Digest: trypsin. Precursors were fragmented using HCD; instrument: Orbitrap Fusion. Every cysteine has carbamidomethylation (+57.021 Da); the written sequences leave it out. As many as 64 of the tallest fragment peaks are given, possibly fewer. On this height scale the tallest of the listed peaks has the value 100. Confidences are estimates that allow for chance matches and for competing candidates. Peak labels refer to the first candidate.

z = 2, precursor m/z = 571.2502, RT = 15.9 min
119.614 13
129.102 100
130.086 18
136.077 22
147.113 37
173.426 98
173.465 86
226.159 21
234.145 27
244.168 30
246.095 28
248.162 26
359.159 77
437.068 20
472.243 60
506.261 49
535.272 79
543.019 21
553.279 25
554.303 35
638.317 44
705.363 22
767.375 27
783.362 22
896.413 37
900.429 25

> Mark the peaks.
147.11,y1
638.32,y5
767.38,y6
896.41,y7
246.10,b2
129.10,y1-18
130.09,y1-17
136.08,Y immonium

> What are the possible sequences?
MNEEGYRDK, very strong, 99%

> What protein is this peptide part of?
Beta-eliminating lyase (tnaA, D5RF17), residues 290 to 298.